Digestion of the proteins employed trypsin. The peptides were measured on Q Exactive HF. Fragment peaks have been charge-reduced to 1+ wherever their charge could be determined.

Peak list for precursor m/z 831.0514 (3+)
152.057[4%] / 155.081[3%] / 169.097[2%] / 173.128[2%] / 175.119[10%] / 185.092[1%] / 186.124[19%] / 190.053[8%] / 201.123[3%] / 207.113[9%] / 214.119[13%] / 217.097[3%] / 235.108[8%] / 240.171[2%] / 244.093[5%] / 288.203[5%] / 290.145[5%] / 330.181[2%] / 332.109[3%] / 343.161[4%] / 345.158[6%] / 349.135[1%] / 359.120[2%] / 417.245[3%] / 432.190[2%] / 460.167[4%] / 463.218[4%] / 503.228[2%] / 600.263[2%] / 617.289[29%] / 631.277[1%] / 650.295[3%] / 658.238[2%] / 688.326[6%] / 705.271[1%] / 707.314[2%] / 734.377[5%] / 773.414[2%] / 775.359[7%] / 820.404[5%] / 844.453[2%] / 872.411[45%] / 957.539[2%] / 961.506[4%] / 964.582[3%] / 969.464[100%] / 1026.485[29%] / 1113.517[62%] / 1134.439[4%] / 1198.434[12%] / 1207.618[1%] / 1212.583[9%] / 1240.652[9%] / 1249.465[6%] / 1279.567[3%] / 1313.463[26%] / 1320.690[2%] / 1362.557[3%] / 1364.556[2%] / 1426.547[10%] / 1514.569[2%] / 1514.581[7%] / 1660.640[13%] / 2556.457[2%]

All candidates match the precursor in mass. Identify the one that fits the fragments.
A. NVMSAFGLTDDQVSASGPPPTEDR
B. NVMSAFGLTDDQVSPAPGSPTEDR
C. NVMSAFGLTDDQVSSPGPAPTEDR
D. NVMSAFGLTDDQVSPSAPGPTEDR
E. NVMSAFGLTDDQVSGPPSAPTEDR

NVMSAFGLTDDQVSGPPSAPTEDR, option E. Matched ions (b and y): 14 for A, 14 for B, 15 for C, 14 for D and 18 for E.

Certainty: 0.99
What each peak is: 155.08 is internal GP | 169.10 is internal AP | 175.12 is y1 | 185.09 is internal PS | 186.12 is a2 | 214.12 is b2 | 244.09 is internal DQ | 290.15 is y2 | 332.11 is internal TDD | 343.16 is internal DQV | 345.16 is b3 | 359.12 is internal DDQ | 432.19 is b4 | 460.17 is internal TDDQ | 503.23 is b5 | 600.26 is y5-NH3 | 617.29 is y5 | 650.30 is b6 | 688.33 is y6 | 707.31 is b7 | 775.36 is y7 | 820.40 is b8 | 872.41 is y8 | 969.46 is y9 | 1026.49 is y10 | 1113.52 is y11 | 1212.58 is y12 | 1279.57 is b12